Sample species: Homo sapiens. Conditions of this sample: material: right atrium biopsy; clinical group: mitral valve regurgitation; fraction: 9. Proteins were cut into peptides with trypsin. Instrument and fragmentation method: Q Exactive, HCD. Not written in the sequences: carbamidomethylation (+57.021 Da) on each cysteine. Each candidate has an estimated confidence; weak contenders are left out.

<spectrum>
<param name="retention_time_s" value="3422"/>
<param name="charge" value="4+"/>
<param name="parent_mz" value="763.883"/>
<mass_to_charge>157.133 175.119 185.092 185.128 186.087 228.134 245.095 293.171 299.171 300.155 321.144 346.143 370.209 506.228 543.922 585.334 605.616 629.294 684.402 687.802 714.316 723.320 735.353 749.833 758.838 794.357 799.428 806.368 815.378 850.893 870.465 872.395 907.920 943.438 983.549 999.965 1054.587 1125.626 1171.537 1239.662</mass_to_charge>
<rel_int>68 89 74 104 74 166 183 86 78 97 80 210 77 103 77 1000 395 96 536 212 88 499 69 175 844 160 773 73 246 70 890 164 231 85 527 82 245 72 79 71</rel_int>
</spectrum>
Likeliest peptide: [Acetyl]-AAPM[Oxidation]TPAARPEDYEAALNAALADVPELAR [0.90]
Theoretical neutral mass: 3051.4972 Da
Explained intensity: 59%
Bond coverage: 10 of 28
Source protein: 1,4-alpha-glucan-branching enzyme (GBE1, Q04446)
Organism: Homo sapiens
Neutral mass: 3051.503 Da
Explained peaks: 157.133: AL-CO internal | 175.119: y(1) | 185.092: b(2) | 185.128: AL internal | 186.087: NA internal | 228.134: LN internal | 245.095: PM[Oxidation] internal | 293.171: y(5)^2 | 299.171: ALN internal | 300.155: LAD internal | 346.143: PM[Oxidation]T internal | 370.209: AALN internal | 585.334: y(5) | 684.402: y(6) | 799.428: y(7) | 870.465: y(8) | 983.549: y(9) | 999.965: b(19)^2 | 1054.587: y(10) | 1125.626: y(11) | 1239.662: y(12)